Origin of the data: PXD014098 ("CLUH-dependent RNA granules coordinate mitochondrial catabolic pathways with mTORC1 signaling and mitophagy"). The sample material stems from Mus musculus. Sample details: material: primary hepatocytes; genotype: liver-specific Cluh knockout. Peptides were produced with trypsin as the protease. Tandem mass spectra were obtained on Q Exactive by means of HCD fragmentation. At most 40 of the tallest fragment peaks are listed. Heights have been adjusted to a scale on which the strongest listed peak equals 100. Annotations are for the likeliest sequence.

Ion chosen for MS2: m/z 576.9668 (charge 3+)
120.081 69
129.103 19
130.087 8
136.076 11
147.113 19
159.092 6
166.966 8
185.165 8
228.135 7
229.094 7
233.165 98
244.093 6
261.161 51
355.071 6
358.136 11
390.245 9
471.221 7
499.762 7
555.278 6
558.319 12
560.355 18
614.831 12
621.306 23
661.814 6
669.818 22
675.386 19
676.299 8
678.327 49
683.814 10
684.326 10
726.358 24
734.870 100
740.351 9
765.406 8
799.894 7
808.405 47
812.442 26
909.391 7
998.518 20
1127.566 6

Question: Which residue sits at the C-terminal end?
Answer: Lysine (K).

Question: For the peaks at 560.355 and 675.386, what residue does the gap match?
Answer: The spacing of 115.031 matches aspartate (D), whose residue mass is 115.027.

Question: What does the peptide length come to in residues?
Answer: 14 residues in total.

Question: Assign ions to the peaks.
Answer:
y1+ +K	147.113
y3+ +SR	390.245
y5+ +AV	560.355
y6+ +D	675.386
y7+ +H	812.442
y8+ +W	998.518
y8++	499.762
y9+ +E	1127.566
y10++ +N	621.306
y11++ +N	678.327
y12++ +I	734.870
y13++ +F	808.405
b2+ +IF	261.161
y1-H2O+	129.103
y1-NH3+	130.087
y9-H2O++	555.278
y11-NH3++	669.818
y12-NH3++	726.358
y13-NH3++	799.894
b11-NH3++	661.814
a2+	233.165
internal-IN	228.135
internal-NN	229.094
internal-NE	244.093
internal-NNE	358.136
internal-INNE	471.221
Imm-F	120.081
Imm-W	159.092

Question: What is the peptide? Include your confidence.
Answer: IFINNEWHDAVSRK
Probability: 0.99

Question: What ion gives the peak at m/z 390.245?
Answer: m/z 390.245, ion y3+, the last 3 residues (SRK), charge 1+.

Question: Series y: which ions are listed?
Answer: y1, y3, y5, y6, y7, y8, y9, y10, y11, y12 and y13.

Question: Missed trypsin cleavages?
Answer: Yes, 1: after R13.